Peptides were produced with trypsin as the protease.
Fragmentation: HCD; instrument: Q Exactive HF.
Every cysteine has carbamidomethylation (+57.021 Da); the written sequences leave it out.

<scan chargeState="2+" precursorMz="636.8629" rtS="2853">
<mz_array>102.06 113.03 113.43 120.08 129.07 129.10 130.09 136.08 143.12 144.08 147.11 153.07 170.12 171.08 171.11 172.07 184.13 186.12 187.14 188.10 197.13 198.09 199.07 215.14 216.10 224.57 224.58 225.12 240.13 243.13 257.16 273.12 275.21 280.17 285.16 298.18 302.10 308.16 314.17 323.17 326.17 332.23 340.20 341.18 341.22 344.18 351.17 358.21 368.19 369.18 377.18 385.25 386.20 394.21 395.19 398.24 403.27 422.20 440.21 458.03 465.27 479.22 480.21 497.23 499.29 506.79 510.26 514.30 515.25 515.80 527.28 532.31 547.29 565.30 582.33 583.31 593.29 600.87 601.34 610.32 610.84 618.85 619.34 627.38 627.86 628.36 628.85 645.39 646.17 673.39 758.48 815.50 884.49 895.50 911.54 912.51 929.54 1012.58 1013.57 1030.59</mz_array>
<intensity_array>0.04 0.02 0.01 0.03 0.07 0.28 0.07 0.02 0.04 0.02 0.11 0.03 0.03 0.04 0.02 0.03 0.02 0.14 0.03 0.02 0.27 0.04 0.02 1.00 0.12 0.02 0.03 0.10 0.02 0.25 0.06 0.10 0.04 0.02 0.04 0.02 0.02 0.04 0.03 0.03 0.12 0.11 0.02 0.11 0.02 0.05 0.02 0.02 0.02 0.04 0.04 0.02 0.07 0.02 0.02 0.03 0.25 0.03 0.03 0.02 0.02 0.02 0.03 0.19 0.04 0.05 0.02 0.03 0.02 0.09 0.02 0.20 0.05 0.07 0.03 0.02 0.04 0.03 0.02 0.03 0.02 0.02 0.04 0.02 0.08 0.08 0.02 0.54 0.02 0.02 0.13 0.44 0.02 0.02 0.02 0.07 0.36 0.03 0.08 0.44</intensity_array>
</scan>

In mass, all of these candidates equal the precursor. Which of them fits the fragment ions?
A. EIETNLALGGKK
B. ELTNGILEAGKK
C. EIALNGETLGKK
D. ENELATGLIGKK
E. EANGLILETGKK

ELTNGILEAGKK, candidate B. Tally of matched b and y ions: 7 for A, 15 for B, 7 for C, 3 for D and 3 for E.

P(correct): 99%
Marked peaks: 102.06: a1, 129.07: internal AG, 129.10: y1-H2O, 130.09: y1-NH3, 143.12: internal GI-CO, 144.08: internal NG-CO, 147.11: y1, 171.11: internal GI, 172.07: internal NG, 186.12: internal GK, 188.10: internal TN-CO, 198.09: internal TN-H2O, 215.14: a2, 216.10: internal TN, 225.12: b2-H2O, 243.13: b2, 257.16: internal AGK, 273.12: internal TNG, 275.21: y2, 285.16: internal NGI, 314.17: internal LEA, 326.17: b3-H2O, 332.23: y3, 344.18: b3, 386.20: internal LTNG, 398.24: internal NGIL, 403.27: y4, 440.21: b4-H2O, 465.27: y9++, 497.23: b5-H2O, 506.79: y10-H2O++, 514.30: y5-H2O, 515.25: b5, 515.80: y10++, 532.31: y5, 610.32: b6-H2O, 627.38: y6-H2O, 627.86: precursor-H2O++, 628.36: precursor-H2O++ M+1, 645.39: y6, 758.48: y7, 815.50: y8, 911.54: y9-H2O, 912.51: y9-NH3, 929.54: y9, 1012.58: y10-H2O, 1013.57: y10-NH3, 1030.59: y10